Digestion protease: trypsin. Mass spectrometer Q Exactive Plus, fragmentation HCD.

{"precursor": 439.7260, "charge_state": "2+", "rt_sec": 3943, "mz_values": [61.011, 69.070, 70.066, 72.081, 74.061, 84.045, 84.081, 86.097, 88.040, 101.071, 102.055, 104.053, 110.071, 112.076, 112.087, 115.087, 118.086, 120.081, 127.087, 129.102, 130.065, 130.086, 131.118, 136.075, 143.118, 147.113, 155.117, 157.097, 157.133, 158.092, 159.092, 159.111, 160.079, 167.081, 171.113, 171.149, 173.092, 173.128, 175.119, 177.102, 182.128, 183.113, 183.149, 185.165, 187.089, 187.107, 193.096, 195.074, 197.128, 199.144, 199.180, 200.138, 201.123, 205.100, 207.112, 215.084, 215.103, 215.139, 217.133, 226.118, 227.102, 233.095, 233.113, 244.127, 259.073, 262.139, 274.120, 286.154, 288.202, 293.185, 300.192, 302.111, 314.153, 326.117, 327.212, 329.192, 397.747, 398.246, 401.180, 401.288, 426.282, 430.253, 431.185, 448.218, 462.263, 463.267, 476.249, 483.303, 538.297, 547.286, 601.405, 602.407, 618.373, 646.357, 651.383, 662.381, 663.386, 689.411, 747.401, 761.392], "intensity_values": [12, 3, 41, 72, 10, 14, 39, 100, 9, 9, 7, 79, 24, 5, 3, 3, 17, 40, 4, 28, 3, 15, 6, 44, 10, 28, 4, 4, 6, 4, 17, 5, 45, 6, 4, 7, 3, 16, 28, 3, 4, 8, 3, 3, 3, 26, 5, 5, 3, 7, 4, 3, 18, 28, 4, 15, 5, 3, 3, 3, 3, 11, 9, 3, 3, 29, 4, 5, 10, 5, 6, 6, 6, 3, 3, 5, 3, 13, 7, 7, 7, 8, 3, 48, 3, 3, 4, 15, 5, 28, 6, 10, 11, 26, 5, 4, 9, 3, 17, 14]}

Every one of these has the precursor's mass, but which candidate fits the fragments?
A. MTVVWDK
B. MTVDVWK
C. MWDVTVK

(A)

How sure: 0.99
What each peak is: immonium V = 72.081; immonium T = 74.061; immonium K-NH3 = 84.081; immonium D = 88.040; immonium M = 104.053; y1-H2O = 129.102; y1-NH3 = 130.086; y1 = 147.113; immonium W = 159.092; a2 = 205.100; b2-H2O = 215.084; b2 = 233.095; y2-H2O = 244.127; y2 = 262.139; int. TVV = 300.192; b3-H2O = 314.153; int. VWD = 401.180; y3 = 448.218; y4 = 547.286; y5 = 646.357; y6 = 747.401